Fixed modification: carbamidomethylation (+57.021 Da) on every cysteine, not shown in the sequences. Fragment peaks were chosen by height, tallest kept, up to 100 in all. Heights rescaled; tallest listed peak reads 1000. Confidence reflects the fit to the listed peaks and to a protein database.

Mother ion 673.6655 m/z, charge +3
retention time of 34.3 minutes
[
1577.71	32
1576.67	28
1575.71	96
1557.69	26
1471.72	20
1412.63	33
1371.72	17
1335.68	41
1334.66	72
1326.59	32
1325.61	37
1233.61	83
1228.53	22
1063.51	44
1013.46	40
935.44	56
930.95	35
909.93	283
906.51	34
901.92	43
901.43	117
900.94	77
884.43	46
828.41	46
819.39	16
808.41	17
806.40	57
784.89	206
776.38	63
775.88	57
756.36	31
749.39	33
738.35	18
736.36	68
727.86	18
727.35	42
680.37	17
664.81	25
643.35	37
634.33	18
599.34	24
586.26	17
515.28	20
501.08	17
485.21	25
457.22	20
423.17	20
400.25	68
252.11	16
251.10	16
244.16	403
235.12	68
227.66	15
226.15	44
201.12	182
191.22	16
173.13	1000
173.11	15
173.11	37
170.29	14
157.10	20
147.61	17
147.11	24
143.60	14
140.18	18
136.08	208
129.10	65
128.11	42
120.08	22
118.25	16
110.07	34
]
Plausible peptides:
  SIYSPHTGIQEYQDGVPK	almost certain
Modified residues: none; Formula: C90H135N23O30; Theoretical neutral mass: 2017.9745 Da; Error: +0.1 ppm; Explained intensity: 77%; Cleavages seen: 14 of 17; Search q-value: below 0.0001; Source protein: Carboxypeptidase Q (CPQ, Q9Y646); Protein positions: 211-228; Neutral mass: 2017.975 Da; Peptide ends: one end was not made by the enzyme
Explained peaks: y1 at 147.11, y2 at 244.16, y4 at 400.25, y5 at 515.28, y6 at 643.35, y7 at 806.40, y8 at 935.44, y9 at 1063.51, y11 at 1233.61, y12 at 1334.66, y13 at 1471.72, y13++ at 736.36, y14++ at 784.89, y15++ at 828.41, y16++ at 909.93, b2 at 201.12, y1-H2O at 129.10, y2-H2O at 226.15, y13-H2O++ at 727.35, y14-H2O++ at 775.88, y14-NH3++ at 776.38, y15-H2O++ at 819.39, y16-H2O++ at 900.94, y16-NH3++ at 901.43, a2 at 173.13, GV internal at 157.10, PH internal at 235.12, YS internal at 251.10, YSPH internal at 485.21, PHTGIQ internal at 634.33, immonium H at 110.07, immonium Y at 136.08

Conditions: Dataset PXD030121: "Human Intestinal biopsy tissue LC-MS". This one is from Homo sapiens. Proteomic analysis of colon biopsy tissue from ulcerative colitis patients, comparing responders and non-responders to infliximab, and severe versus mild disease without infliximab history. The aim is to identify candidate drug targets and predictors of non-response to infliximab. Sample conditions: material: colon biopsy tissue; clinical group: severe ulcerative colitis; treatment: none (no infliximab history). Digestion: trypsin. The measurements used Orbitrap Exploris 480 as the mass spectrometer and HCD for fragmentation.